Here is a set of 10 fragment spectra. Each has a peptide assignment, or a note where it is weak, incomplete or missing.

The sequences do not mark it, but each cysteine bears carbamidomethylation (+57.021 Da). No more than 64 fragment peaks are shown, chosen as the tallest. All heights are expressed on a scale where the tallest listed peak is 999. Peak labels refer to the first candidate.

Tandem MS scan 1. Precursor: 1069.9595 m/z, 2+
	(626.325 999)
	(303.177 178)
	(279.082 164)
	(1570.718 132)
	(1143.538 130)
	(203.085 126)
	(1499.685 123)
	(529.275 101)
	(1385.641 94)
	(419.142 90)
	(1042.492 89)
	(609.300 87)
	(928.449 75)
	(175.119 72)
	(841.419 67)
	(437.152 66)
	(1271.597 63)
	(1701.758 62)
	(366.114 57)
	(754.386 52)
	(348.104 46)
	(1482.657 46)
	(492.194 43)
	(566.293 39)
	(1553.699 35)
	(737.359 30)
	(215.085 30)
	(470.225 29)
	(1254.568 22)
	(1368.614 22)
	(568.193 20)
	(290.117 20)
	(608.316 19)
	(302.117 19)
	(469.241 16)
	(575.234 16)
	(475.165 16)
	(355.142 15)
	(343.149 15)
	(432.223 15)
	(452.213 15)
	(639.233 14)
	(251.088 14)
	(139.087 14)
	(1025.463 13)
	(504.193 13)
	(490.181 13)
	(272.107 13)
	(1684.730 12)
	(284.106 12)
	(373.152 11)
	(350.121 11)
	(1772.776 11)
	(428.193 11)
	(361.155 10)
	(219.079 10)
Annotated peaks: {"175.119": "y1 +R", "303.177": "y2 +Q", "432.223": "y3 +E", "529.275": "y4 +P", "626.325": "y5 +P", "754.386": "y6 +Q", "841.419": "y7 +S", "928.449": "y8 +S", "1042.492": "y9 +N", "1143.538": "y10 +T", "1271.597": "y11 +Q", "1385.641": "y12 +N", "1499.685": "y13 +N", "1570.718": "y14 +A", "1701.758": "y15 +M", "279.082": "b2 +MM[+15.9949]", "366.114": "b3 +S", "437.152": "b4 +A", "568.193": "b5 +M", "639.233": "b6 +A", "608.316": "y5-H2O", "609.300": "y5-NH3", "737.359": "y6-NH3", "1025.463": "y9-NH3", "1254.568": "y11-NH3", "1368.614": "y12-NH3", "1482.657": "y13-NH3", "1553.699": "y14-NH3", "1684.730": "y15-NH3", "215.085": "b2-CH4SO", "302.117": "b3-CH4SO", "348.104": "b3-H2O", "373.152": "b4-CH4SO", "419.142": "b4-H2O", "504.193": "b5-CH4SO", "575.234": "b6-CH4SO", "251.088": "a2", "203.085": "internal-AM", "272.107": "internal-SAM-H2O", "290.117": "internal-SAM", "361.155": "internal-SAMA", "428.193": "internal-ANNQ", "452.213": "internal-QPPE"}
Match: MM[+15.9949]SAMANNQTNSSQPPEQR isolated at M+1
Confidence: 70%
Lower-ranked matches: M[+15.9949]MSAMANNQTNSSQPPEQR isolated at M+1 (prob. 30%)

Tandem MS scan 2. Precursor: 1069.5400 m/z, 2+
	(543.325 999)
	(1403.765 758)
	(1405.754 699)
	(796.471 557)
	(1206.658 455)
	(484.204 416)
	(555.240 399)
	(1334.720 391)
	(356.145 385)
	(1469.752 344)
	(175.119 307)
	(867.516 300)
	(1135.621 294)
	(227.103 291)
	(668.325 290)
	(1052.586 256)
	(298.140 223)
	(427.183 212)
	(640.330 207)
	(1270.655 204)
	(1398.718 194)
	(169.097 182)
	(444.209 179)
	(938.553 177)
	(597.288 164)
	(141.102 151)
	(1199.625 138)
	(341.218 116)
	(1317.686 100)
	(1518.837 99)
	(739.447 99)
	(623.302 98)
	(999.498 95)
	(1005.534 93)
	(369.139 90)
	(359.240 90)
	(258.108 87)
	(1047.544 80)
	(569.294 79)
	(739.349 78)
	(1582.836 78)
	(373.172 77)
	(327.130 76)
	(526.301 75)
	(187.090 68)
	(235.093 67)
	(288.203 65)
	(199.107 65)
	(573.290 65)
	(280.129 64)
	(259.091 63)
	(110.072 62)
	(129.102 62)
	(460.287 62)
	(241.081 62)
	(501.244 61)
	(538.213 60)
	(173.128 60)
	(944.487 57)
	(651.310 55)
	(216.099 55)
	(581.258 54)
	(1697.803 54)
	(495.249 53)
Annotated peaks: {"175.119": "y1 +R", "288.203": "y2 +L", "359.240": "y3 +A", "543.325": "y5 +PS", "739.447": "y7 +PV", "796.471": "y8 +G", "1052.586": "y11 +NAA", "1199.625": "y12 +M[+15.9949]", "1270.655": "y13 +A", "1398.718": "y14 +Q", "1469.752": "y15 +A", "1582.836": "y16 +I", "169.097": "b2 +AP", "298.140": "b3 +E", "427.183": "b4 +E", "555.240": "b5 +Q", "668.325": "b6 +I", "526.301": "y5-NH3", "1135.621": "y12-CH4SO", "1206.658": "y13-CH4SO", "1334.720": "y14-CH4SO", "1405.754": "y15-CH4SO", "1518.837": "y16-CH4SO", "280.129": "b3-H2O", "538.213": "b5-NH3", "141.102": "a2", "640.330": "a6", "199.107": "internal-PE-CO", "227.103": "internal-PE", "241.081": "internal-EE-H2O", "258.108": "internal-EQ", "259.091": "internal-EE", "356.145": "internal-PEE", "484.204": "internal-PEEQ", "597.288": "internal-PEEQI"}
Match: APEEQIAQAM[+15.9949]NAAGPVPSALR isolated at M+1
Confidence: 99%
Calculated mass: 2136.0634 Da; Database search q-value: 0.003

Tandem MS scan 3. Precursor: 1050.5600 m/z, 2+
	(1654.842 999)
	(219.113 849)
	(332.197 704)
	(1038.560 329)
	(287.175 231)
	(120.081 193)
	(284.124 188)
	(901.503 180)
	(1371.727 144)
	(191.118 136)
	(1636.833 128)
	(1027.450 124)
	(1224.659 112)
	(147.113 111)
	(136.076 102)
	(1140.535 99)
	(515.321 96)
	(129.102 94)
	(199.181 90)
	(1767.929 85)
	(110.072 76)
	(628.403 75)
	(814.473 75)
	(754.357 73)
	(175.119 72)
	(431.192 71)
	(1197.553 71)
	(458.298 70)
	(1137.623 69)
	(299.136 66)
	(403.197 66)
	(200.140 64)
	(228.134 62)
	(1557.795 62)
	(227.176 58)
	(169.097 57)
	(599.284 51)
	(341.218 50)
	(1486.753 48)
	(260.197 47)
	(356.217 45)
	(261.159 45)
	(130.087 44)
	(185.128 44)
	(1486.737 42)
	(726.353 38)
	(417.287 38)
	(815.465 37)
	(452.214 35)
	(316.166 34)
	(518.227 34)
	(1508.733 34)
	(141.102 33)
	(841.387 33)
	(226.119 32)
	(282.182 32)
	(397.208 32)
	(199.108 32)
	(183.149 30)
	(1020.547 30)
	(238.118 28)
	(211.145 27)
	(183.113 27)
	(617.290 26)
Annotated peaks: {"147.113": "y1 +K", "260.197": "y2 +L", "458.298": "y4 +PT", "515.321": "y5 +G", "628.403": "y6 +L", "814.473": "y8 +GE", "901.503": "y9 +S", "1038.560": "y10 +H", "1137.623": "y11 +V", "1224.659": "y12 +S", "1371.727": "y13 +F", "1486.753": "y14 +D", "1557.795": "y15 +A", "1654.842": "y16 +P", "1767.929": "y17 +L", "219.113": "b2 +FA", "332.197": "b3 +I", "129.102": "y1-H2O", "130.087": "y1-NH3", "1020.547": "y10-H2O", "1636.833": "y16-H2O", "191.118": "a2", "141.102": "internal-PA-CO", "169.097": "internal-PA", "183.149": "internal-LP-CO", "185.128": "internal-AI", "199.108": "internal-PT", "199.181": "internal-IL-CO", "211.145": "internal-LP", "227.176": "internal-IL", "282.182": "internal-LPA", "284.124": "internal-PAD", "397.208": "internal-LPAD", "431.192": "internal-PADF", "518.227": "internal-PADFS", "617.290": "internal-PADFSV", "110.072": "imm H", "120.081": "imm F", "815.465": "y8 iso1"}
Match: FAILPADFSVHSGELGPTLK isolated at M+1
Confidence: 99%
Calculated mass: 2098.1099 Da; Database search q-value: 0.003

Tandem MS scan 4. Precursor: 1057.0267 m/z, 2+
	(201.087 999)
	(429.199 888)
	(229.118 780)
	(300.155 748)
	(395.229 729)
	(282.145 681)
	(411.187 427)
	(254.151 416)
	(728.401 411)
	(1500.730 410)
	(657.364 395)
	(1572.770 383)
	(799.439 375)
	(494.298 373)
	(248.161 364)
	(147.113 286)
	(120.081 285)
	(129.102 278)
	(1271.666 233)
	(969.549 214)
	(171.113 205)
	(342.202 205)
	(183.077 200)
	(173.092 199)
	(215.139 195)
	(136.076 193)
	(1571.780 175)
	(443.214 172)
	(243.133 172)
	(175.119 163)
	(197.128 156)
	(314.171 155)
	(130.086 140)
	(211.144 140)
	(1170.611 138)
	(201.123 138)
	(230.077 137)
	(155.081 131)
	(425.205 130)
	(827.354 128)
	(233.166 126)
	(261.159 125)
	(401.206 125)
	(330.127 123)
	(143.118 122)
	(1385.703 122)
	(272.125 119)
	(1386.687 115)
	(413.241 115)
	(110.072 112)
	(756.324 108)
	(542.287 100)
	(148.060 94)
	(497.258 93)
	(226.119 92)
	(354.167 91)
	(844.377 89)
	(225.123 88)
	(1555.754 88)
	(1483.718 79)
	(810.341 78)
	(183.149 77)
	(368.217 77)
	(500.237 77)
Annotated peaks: {"147.113": "y1 +K", "248.161": "y2 +T", "395.229": "y3 +F", "494.298": "y4 +V", "657.364": "y5 +Y", "728.401": "y6 +A", "799.439": "y7 +A", "969.549": "y9 +GL", "1170.611": "y11 +NS", "1271.666": "y12 +T", "1500.730": "y14 +N[+0.9840]N", "1571.780": "y15 +A", "201.087": "b2 +EA", "300.155": "b3 +V", "429.199": "b4 +E", "542.287": "b5 +I", "129.102": "y1-H2O", "130.086": "y1-NH3", "1483.718": "y14-NH3", "183.077": "b2-H2O", "282.145": "b3-H2O", "411.187": "b4-H2O", "173.092": "a2", "401.206": "a4", "143.118": "internal-AV-CO", "171.113": "internal-AV", "201.123": "internal-VE-CO", "215.139": "internal-EI-CO", "225.123": "internal-EI-H2O", "229.118": "internal-VE", "230.077": "internal-N[+0.9840]N", "243.133": "internal-EI", "314.171": "internal-EIA", "342.202": "internal-VEI", "413.241": "internal-AVEI", "120.081": "imm F", "136.076": "imm Y"}
Match: EAVEIAN[+0.9840]NTNSGLAAYVFTK
Confidence: 60%
Lower-ranked matches: EAVEIANN[+0.9840]TNSGLAAYVFTK (prob. 25%)

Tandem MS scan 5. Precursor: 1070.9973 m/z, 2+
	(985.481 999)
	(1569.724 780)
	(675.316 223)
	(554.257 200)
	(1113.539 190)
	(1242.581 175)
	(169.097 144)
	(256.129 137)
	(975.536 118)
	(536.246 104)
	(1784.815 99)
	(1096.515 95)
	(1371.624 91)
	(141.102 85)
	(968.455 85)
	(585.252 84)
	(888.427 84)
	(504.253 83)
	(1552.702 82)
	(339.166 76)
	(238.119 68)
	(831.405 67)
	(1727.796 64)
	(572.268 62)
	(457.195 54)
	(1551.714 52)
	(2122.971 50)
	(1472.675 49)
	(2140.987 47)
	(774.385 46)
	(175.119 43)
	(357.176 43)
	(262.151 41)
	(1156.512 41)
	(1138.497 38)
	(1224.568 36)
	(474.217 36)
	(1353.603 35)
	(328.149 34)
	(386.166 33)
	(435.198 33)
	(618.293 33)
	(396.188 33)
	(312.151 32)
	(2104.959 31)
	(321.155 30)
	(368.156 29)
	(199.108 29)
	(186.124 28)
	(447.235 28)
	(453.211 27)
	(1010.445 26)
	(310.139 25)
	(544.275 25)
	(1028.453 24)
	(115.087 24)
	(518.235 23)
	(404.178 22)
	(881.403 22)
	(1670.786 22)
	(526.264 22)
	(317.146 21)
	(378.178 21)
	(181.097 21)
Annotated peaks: {"175.119": "y1 +R", "262.151": "y2 +S", "447.235": "y4 +GQ", "504.253": "y5 +G", "618.293": "y6 +N", "675.316": "y7 +G", "774.385": "y8 +V", "831.405": "y9 +G", "888.427": "y10 +G", "985.481": "y11 +P", "1113.539": "y12 +Q", "1242.581": "y13 +E", "1371.624": "y14 +E", "1472.675": "y15 +T", "1569.724": "y16 +P", "1670.786": "y17 +T", "1727.796": "y18 +G", "1784.815": "y19 +G", "169.097": "b2 +PA", "256.129": "b3 +S", "357.176": "b4 +T", "572.268": "b7 +GGT", "1028.453": "b11", "1156.512": "b12 +Q", "968.455": "y11-NH3", "1096.515": "y12-NH3", "1224.568": "y13-H2O", "1353.603": "y14-H2O", "1551.714": "y16-H2O", "1552.702": "y16-NH3", "238.119": "b3-H2O", "339.166": "b4-H2O", "396.188": "b5-H2O", "453.211": "b6-H2O", "554.257": "b7-H2O", "881.403": "b10-H2O", "1010.445": "b11-H2O", "1138.497": "b12-H2O", "141.102": "a2", "544.275": "a7", "2140.987": "precursor", "181.097": "internal-TP-H2O", "199.108": "internal-TP", "310.139": "internal-PTE-H2O", "317.146": "internal-ASTG", "328.149": "internal-PTE", "457.195": "internal-PTEE", "585.252": "internal-PTEEQ"}
Match: PASTGGTPTEEQPGGVGNGGQSR
Confidence: 99%
Calculated mass: 2139.9781 Da; Error: +0.9 ppm; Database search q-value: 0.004

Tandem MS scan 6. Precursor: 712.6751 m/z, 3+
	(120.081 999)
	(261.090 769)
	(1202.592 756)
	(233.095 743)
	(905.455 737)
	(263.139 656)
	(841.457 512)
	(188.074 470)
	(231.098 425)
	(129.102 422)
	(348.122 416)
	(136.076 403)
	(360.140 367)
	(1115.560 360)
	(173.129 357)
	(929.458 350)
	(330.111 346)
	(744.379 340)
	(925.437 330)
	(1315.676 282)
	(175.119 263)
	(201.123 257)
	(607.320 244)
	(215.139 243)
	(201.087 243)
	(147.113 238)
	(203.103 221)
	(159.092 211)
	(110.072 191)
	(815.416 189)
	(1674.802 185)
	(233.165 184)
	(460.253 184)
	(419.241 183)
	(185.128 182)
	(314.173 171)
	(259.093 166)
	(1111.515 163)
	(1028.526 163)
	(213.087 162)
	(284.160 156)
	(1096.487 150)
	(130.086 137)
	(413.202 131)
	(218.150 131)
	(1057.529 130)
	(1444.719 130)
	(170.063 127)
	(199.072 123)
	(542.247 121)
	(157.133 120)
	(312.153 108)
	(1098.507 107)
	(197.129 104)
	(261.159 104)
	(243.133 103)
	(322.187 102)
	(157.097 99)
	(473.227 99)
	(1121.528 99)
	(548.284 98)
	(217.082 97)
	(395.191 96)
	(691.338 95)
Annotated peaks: {"147.113": "y1 +K", "218.150": "y2 +A", "460.253": "y4 +NQ", "607.320": "y5 +F", "744.379": "y6 +H", "815.416": "y7 +A", "929.458": "y8 +N", "1028.526": "y9 +V", "1115.560": "y10 +S", "1202.592": "y11 +S", "1315.676": "y12 +L", "1444.719": "y13 +E", "1674.802": "y15 +TE", "261.090": "b2 +ME", "348.122": "b3 +S", "129.102": "y1-H2O", "130.086": "y1-NH3", "201.123": "y2-NH3", "330.111": "b3-H2O", "233.095": "a2", "197.129": "internal-LT-H2O", "199.072": "internal-ES-H2O", "203.103": "internal-TE-CO", "213.087": "internal-TE-H2O", "215.139": "internal-LT", "217.082": "internal-ES", "231.098": "internal-TE", "243.133": "internal-EL", "259.093": "internal-EE", "360.140": "internal-TEE", "473.227": "internal-LTEE", "110.072": "imm H", "120.081": "imm F"}
Match: MESLTEELSSVNAHFNQAK isolated at M+1
Confidence: 99%
Calculated mass: 2134.0001 Da; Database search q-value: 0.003

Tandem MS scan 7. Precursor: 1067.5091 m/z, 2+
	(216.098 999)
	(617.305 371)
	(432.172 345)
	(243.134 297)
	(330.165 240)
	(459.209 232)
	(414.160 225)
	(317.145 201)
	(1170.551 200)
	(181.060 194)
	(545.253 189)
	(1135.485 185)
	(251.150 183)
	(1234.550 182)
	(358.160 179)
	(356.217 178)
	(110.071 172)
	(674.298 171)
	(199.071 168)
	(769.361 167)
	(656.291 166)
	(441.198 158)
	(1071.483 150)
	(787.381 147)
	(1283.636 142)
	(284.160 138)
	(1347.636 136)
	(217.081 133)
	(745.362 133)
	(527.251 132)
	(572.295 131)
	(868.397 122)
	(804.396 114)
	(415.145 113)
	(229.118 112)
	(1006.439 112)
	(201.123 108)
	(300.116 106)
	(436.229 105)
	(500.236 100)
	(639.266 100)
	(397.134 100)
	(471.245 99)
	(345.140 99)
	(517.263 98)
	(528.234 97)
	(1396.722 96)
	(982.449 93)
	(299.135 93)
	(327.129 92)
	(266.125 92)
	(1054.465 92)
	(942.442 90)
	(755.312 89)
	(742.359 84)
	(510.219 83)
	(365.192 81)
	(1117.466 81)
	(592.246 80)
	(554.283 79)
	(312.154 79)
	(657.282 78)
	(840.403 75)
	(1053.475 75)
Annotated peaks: {"617.305": "y5", "745.362": "y7 +GA", "1006.439": "y9 +NM[+15.9949]", "1135.485": "y10 +E", "1234.550": "y11 +V", "1347.636": "y12 +L", "216.098": "b2 +SQ", "317.145": "b3 +T", "432.172": "b4 +D", "545.253": "b5 +L", "674.298": "b6 +E", "787.381": "b7 +L", "942.442": "y9-CH4SO", "1071.483": "y10-CH4SO", "1117.466": "y10-H2O", "1170.551": "y11-CH4SO", "1283.636": "y12-CH4SO", "1396.722": "y13-CH4SO", "199.071": "b2-NH3", "299.135": "b3-H2O", "300.116": "b3-NH3", "414.160": "b4-H2O", "415.145": "b4-NH3", "527.251": "b5-H2O", "528.234": "b5-NH3", "656.291": "b6-H2O", "517.263": "a5", "201.123": "internal-DL-CO", "217.081": "internal-TD", "229.118": "internal-DL", "243.134": "internal-LE", "251.150": "internal-HL", "266.125": "internal-GAH", "312.154": "internal-TDL-H2O", "327.129": "internal-QTD-H2O", "330.165": "internal-TDL", "345.140": "internal-QTD", "356.217": "internal-LEL", "358.160": "internal-DLE", "365.192": "internal-HLN", "436.229": "internal-AHLN", "459.209": "internal-TDLE", "471.245": "internal-DLEL", "110.071": "imm H"}
Match: SQTDLELLVENM[+15.9949]GAHLNAY
Confidence: 99%
Calculated mass: 2133.0048 Da; Error: -0.6 ppm; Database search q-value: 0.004

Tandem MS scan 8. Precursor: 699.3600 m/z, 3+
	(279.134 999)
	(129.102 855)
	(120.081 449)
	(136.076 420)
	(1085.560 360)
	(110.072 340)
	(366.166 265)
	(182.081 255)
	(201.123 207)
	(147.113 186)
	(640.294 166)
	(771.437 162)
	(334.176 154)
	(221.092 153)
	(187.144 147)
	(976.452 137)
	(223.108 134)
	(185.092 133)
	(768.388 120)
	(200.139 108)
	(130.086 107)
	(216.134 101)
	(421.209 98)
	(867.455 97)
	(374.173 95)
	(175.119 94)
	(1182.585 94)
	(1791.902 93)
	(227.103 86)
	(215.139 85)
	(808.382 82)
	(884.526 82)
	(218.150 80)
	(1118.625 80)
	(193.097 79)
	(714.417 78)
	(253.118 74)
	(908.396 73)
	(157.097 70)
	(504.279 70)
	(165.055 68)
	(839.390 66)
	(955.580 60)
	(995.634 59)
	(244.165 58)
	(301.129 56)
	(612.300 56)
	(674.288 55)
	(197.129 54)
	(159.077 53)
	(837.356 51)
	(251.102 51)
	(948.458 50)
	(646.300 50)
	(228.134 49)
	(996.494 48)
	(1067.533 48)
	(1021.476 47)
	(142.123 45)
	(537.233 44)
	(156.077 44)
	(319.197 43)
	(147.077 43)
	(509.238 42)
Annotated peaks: {"147.113": "y1 +K", "218.150": "y2 +A", "319.197": "y3 +T", "504.279": "y5 +NA", "714.417": "y7 +PI", "771.437": "y8 +G", "884.526": "y9 +L", "1118.625": "y11 +YA", "1791.902": "y16", "839.390": "b7", "976.452": "b8 +H", "129.102": "y1-H2O", "130.086": "y1-NH3", "200.139": "y2-H2O", "201.123": "y2-NH3", "147.077": "a2", "948.458": "a8", "374.173": "internal-PEF", "537.233": "internal-PEFY", "674.288": "internal-PEFYH", "837.356": "internal-PEFYHY", "110.072": "imm H", "120.081": "imm F", "136.076": "imm Y"}
Match: SSKPEFYHYALGPINATAK isolated at M+2
Confidence: 99%
Calculated mass: 2093.0582 Da; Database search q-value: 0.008; Protein match: Intermembrane lipid transfer protein Vps13 (LOC118268319, A0A9R0EA62)

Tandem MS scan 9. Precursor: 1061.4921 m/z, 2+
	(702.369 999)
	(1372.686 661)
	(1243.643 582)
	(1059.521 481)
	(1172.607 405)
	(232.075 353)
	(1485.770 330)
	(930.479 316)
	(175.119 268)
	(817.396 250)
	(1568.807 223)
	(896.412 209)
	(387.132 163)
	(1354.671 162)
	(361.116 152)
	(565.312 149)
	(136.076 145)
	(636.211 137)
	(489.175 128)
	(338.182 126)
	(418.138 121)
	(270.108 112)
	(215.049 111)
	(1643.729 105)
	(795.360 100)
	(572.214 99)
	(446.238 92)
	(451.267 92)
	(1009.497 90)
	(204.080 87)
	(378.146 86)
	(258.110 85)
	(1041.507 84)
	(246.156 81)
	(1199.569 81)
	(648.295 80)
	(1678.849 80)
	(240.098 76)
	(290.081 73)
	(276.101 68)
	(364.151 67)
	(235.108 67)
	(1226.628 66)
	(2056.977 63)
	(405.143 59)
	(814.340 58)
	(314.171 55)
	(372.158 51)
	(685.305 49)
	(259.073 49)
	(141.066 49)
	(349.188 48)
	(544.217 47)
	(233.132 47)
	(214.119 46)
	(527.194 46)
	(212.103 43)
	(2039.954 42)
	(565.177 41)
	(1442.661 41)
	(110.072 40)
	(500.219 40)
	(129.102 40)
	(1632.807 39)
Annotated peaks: {"175.119": "y1 +R", "338.182": "y2 +Y", "451.267": "y3 +L", "565.312": "y4 +N", "702.369": "y5 +H", "817.396": "y6 +D", "930.479": "y7 +L", "1059.521": "y8 +E", "1172.607": "y9 +L", "1243.643": "y10 +A", "1372.686": "y11 +E", "1485.770": "y12 +I", "1632.807": "y13 +M[+15.9949]", "232.075": "b2 +AC", "361.116": "b3 +E", "489.175": "b4 +Q", "636.211": "b5 +M[+15.9949]", "1041.507": "y8-H2O", "1226.628": "y10-NH3", "1354.671": "y11-H2O", "1568.807": "y13-CH4SO", "572.214": "b5-CH4SO", "685.305": "b6-CH4SO", "814.340": "b7-CH4SO", "204.080": "a2", "240.098": "internal-EQ-H2O", "258.110": "internal-EQ", "276.101": "internal-QM[+15.9949]", "290.081": "internal-CE", "314.171": "internal-IEA", "387.132": "internal-EQM[+15.9949]-H2O", "405.143": "internal-EQM[+15.9949]", "418.138": "internal-CEQ", "565.177": "internal-CEQM[+15.9949]", "110.072": "imm H", "136.076": "imm Y"}
Match: ACEQM[+15.9949]IEALELDHNLYR isolated at M+1
Confidence: 99%
Calculated mass: 2119.9667 Da; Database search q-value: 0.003

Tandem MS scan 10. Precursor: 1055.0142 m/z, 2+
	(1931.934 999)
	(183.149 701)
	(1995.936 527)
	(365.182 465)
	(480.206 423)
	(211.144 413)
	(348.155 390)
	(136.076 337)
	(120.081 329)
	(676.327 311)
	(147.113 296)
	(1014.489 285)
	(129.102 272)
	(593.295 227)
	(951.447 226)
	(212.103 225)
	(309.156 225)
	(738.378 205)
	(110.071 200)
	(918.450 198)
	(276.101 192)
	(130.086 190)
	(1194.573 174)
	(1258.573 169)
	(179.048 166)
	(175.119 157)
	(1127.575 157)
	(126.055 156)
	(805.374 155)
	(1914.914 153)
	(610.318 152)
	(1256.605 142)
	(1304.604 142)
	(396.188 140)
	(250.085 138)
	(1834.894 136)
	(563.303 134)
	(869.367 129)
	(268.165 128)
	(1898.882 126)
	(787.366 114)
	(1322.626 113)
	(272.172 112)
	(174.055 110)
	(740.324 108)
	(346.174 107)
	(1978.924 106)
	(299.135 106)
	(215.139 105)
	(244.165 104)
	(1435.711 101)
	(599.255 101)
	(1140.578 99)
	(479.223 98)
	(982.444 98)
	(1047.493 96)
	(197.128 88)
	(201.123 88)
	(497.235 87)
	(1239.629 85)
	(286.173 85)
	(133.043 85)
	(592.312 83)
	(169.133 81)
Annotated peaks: {"147.113": "y1 +K", "365.182": "y2 +W[+31.9898]", "480.206": "y3 +D", "593.295": "y4 +I", "740.324": "y5 +M[+15.9949]", "869.367": "y6 +E", "982.444": "y7 +I", "1258.573": "y9 +FE", "1898.882": "y15", "1995.936": "y16 +P", "211.144": "b2 +IP", "610.318": "b6", "1127.575": "b10", "129.102": "y1-H2O", "130.086": "y1-NH3", "348.155": "y2-NH3", "676.327": "y5-CH4SO", "805.374": "y6-CH4SO", "918.450": "y7-CH4SO", "1047.493": "y8-CH4SO", "1194.573": "y9-CH4SO", "1322.626": "y10-CH4SO", "1435.711": "y11-CH4SO", "1834.894": "y15-CH4SO", "1931.934": "y16-CH4SO", "1978.924": "y16-NH3", "592.312": "b6-H2O", "183.149": "a2", "197.128": "internal-TL-H2O", "212.103": "internal-PN", "215.139": "internal-TL", "299.135": "internal-PNS", "309.156": "internal-PPN", "396.188": "internal-PPNS", "497.235": "internal-PPNST", "120.081": "imm F"}
Match: IPPNSTLQFEIEM[+15.9949]IDW[+31.9898]K
Confidence: 90%
Calculated mass: 2108.0136 Da; Error: +0.1 ppm; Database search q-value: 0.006; Protein match: peptidylprolyl isomerase (LOC118269798, A0A2H1W3B0)

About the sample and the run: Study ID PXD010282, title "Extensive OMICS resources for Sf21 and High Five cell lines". Species listed for the study: Spodoptera frugiperda and Trichoplusia ni. Peptides were produced with trypsin as the protease. Fragments with a clear isotope pattern were recalculated as singly charged ions.